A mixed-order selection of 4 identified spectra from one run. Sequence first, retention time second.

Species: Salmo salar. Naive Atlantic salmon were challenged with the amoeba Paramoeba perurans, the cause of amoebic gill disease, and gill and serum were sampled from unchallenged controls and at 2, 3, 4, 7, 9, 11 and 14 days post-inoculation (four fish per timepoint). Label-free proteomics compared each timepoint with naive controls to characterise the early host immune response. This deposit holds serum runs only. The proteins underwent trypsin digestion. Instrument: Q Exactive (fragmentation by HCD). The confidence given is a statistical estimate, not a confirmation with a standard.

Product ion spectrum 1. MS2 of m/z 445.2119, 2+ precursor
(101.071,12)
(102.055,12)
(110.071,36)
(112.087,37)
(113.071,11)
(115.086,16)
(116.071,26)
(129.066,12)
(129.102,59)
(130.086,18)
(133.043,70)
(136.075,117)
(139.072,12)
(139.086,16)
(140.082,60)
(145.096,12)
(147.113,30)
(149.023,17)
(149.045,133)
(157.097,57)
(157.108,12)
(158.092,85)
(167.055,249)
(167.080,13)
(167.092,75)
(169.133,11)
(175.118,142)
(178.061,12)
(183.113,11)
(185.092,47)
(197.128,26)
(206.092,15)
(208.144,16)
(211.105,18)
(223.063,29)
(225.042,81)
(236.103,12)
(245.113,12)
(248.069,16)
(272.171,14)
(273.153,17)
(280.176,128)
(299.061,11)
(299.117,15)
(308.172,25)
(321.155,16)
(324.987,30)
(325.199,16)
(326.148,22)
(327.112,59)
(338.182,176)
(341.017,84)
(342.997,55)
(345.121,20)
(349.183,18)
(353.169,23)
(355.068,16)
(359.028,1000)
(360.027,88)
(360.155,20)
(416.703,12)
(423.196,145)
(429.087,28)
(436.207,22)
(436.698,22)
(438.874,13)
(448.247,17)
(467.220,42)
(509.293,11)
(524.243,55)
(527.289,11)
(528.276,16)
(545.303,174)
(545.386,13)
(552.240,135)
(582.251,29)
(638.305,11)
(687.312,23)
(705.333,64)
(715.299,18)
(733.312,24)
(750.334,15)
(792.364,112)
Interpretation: PSC(cam)PVSSR
P(correct): 0.99
Assignments: 175.118: y1 | 349.183: y3 | 448.247: y4 | 545.303: y5 | 273.153: y5++ | 705.333: y6 | 353.169: y6++ | 792.364: y7 | 185.092: b2 | 345.121: b3 | 715.299: b7 | 157.108: y1-H2O | 158.092: y1-NH3 | 527.289: y5-H2O | 528.276: y5-NH3 | 167.080: b2-H2O | 327.112: b3-H2O | 157.097: a2 | 687.312: a7 | 436.207: precursor-H2O++ | 436.698: precursor-NH3++ | 112.087: imm. R-NH3 | 133.043: imm. C(cam)
tR = 8.3 min

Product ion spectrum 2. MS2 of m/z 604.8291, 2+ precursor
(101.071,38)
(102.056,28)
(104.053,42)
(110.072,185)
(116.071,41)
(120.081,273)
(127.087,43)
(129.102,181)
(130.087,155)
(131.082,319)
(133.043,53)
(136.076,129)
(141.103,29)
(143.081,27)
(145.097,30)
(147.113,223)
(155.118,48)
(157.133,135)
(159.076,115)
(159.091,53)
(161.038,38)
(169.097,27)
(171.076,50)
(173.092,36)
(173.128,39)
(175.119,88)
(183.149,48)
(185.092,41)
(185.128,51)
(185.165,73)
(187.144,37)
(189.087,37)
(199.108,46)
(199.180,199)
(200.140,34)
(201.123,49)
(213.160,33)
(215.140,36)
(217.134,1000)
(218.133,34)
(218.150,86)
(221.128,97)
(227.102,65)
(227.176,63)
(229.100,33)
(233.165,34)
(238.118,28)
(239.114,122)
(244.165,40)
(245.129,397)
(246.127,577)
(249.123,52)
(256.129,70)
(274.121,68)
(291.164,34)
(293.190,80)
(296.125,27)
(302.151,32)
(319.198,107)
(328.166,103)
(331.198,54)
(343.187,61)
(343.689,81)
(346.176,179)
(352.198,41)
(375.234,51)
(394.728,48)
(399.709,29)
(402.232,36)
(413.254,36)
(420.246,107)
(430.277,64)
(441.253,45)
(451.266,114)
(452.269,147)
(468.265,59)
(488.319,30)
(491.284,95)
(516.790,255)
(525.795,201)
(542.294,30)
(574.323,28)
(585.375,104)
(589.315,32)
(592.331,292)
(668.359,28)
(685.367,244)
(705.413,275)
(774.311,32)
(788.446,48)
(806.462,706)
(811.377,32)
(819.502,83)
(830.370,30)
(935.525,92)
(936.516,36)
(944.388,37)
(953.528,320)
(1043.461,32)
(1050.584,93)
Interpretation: SAPFTLTATTAK
P(correct): 0.99
Assignments: 147.113: y1 | 218.150: y2 | 319.198: y3 | 420.246: y4 | 491.284: y5 | 592.331: y6 | 705.413: y7 | 806.462: y8 | 953.528: y9 | 1050.584: y10 | 525.795: y10++ | 159.076: b2 | 256.129: b3 | 129.102: y1-H2O | 130.087: y1-NH3 | 200.140: y2-H2O | 201.123: y2-NH3 | 402.232: y4-H2O | 574.323: y6-H2O | 788.446: y8-H2O | 394.728: y8-H2O++ | 935.525: y9-H2O | 468.265: y9-H2O++ | 516.790: y10-H2O++ | 238.118: b3-H2O | 131.082: a2 | 328.166: int. PFT-H2O | 346.176: int. PFT | 120.081: imm. F
tR = 28.1 min

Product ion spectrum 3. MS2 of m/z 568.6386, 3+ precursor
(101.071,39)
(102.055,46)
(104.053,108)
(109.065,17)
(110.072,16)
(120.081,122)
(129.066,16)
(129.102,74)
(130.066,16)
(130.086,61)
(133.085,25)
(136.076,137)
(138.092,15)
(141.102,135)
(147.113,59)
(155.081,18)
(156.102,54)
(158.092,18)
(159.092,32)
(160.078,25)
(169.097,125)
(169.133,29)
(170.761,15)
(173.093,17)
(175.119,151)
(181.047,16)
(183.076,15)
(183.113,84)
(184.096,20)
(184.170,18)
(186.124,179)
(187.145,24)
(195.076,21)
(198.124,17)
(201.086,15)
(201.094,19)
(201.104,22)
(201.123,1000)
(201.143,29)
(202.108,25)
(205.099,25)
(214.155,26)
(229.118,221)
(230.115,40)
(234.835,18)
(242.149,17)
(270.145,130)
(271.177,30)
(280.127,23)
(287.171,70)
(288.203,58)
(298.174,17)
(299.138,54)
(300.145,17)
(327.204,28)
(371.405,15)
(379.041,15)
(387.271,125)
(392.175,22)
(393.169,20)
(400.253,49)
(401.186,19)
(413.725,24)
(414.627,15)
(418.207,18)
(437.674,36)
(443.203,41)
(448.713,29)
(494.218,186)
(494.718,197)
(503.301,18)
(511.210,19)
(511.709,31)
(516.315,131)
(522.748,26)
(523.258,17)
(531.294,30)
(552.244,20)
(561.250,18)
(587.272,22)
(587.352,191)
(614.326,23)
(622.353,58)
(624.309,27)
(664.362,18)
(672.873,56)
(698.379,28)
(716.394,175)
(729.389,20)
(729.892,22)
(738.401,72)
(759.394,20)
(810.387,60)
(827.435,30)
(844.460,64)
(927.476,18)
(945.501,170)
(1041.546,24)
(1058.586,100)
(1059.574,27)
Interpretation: DLMTK(cam)ITQEAEVLR
P(correct): 0.90
Assignments: 175.119: y1 | 288.203: y2 | 387.271: y3 | 516.315: y4 | 587.352: y5 | 716.394: y6 | 844.460: y7 | 945.501: y8 | 1058.586: y9 | 622.353: y10++ | 672.873: y11++ | 738.401: y12++ | 229.118: b2 | 158.092: y1-NH3 | 271.177: y2-NH3 | 698.379: y6-H2O | 827.435: y7-NH3 | 413.725: y7-H2O++ | 1041.546: y9-NH3 | 664.362: y11-NH3++ | 729.389: y12-H2O++ | 729.892: y12-NH3++ | 201.123: a2 | 173.093: int. EA-CO | 183.076: int. EA-H2O | 201.086: int. EA | 230.115: int. TQ | 287.171: int. TK(cam) | 400.253: int. TK(cam)I | 531.294: int. LMTK(cam) | 101.071: imm. Q | 102.055: imm. E | 104.053: imm. M
tR = 48.3 min

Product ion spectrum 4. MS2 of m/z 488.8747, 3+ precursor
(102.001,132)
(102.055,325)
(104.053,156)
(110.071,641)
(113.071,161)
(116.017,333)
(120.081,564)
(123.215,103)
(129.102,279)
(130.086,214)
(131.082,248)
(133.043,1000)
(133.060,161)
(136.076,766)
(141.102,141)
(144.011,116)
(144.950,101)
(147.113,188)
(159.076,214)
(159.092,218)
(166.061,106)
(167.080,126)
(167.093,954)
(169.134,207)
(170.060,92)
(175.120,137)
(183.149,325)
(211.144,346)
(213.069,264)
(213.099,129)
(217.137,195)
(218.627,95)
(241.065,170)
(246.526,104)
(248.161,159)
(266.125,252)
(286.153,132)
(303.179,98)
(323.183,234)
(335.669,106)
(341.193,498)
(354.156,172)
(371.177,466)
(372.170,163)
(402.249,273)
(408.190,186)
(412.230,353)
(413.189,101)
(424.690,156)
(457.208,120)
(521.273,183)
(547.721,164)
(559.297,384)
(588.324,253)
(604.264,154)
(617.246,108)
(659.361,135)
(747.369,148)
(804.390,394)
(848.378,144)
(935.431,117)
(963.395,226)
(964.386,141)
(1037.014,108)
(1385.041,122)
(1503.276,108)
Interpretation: C(cam)PLMDC(cam)EFAH(cam)K
P(correct): 0.90
Assignments: 147.113: y1 | 341.193: y2 | 412.230: y3 | 559.297: y4 | 848.378: y6 | 424.690: y6++ | 963.395: y7 | 547.721: y8++ | 604.264: y9++ | 371.177: b3 | 617.246: b5 | 129.102: y1-H2O | 130.086: y1-NH3 | 323.183: y2-H2O | 335.669: y5-H2O++ | 133.043: a1 | 413.189: int. FAH(cam) | 457.208: int. PLMD | 102.055: imm. E | 104.053: imm. M | 110.071: imm. H | 120.081: imm. F
tR = 24.4 min